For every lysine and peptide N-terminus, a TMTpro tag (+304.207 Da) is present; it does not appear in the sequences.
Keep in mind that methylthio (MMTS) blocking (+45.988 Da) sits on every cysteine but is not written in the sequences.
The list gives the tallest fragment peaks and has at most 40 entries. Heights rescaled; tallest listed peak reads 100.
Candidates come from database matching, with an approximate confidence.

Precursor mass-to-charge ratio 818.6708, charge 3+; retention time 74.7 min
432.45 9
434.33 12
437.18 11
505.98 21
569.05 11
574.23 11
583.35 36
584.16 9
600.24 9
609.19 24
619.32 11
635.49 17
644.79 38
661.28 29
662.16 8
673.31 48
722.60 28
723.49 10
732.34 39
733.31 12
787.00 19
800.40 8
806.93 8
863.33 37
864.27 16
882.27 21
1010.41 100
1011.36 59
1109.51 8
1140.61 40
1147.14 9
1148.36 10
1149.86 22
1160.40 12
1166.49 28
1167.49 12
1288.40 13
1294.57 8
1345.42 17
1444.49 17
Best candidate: ECPSDECGAGVFMASHFDR (prob. 0.99)
Theoretical neutral mass: 2452.9903 Da
Precursor error: +0.1 ppm
Explained intensity: 77%
Bonds covered: 14 of 18
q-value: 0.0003
Protein match: Ubiquitin-ribosomal protein eS31 fusion protein (RPS27A, P62979)
Residues whose order the peaks leave open: P3-D5, E6-C7, F17-D18
Peak annotations:
mz,ion
1010.41,y8
673.31,b10^2
1140.61,b18^2
732.34,y6
644.79,b9^2
863.33,y7
583.35,b2
661.28,y5
722.60,y13^2 or b11^2
1166.49,y10
609.19,b8^2
882.27,b5
787.00,y14^2
1345.42,b10
1444.49,b11
1288.40,b9
1167.49,y10 13C
434.33,b1
733.31,y6 13C
1160.40,b7
574.23,y4
619.32,y11^2
437.18,y3
584.16,b2 13C
432.45,y12^3 or y7^2
1109.51,y9
662.16,y5 13C
1294.57,y12

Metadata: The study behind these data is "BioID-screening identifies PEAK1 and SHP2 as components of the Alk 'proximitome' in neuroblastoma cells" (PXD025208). Source species: Homo sapiens. Sample conditions: strain: neuroblastoma cell line expressing inducible ALK-BirA*; material: cells; extract: streptavidin pull-down of biotinylated proteins. enzyme=trypsin. MS/MS on Orbitrap Fusion Lumos, fragmentation by CID. Fragment tolerance: 0.5 m/z.